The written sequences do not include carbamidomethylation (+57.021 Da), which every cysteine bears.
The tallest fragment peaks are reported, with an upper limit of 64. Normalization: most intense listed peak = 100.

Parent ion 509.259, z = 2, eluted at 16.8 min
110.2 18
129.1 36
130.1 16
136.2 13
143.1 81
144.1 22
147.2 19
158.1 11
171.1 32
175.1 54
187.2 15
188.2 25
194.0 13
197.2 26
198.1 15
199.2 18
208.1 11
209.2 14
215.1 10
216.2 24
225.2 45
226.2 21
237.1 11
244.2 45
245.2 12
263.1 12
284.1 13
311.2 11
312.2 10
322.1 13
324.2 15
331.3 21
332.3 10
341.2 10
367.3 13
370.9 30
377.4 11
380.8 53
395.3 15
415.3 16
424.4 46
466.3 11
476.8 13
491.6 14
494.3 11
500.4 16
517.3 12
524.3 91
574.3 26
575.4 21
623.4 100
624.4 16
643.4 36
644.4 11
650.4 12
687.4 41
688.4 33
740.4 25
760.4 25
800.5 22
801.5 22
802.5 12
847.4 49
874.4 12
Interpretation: GISHVSFDR - 0.99
Modified residues: none; Chemical formula: C44H68N14O14; Calculated monoisotopic mass: 1016.5039 Da; From protein: Large ribosomal subunit protein uL18 (rplR, P57575); Residues whose order the peaks leave open: G1-I2, S6-D8
Annotated peaks: 143.1 (a2+) | 158.1 (y1-NH3+) | 171.1 (b2+) | 175.1 (y1+) | 367.3 (a4+) | 380.8 (y6++) | 395.3 (b4+) | 424.4 (y7++) | 494.3 (b5+) | 500.4 (p-H2O++) | 524.3 (y4+) | 623.4 (y5+) | 624.4 (y5+ 13C) | 760.4 (y6+) | 847.4 (y7+)

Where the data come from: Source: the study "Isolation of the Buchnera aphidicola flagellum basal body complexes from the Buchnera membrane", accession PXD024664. The sample was taken from Buchnera aphidicola str. APS (Acyrthosiphon pisum). Recorded for this sample: strain: APS (symbiont of Acyrthosiphon pisum); material: Buchnera cells isolated from pea aphids; host: Acyrthosiphon pisum line LSR1, 4th instar. Digestion of the proteins employed trypsin. Measured on Orbitrap Fusion. MS2 resolution: low (0.5 m/z tolerance).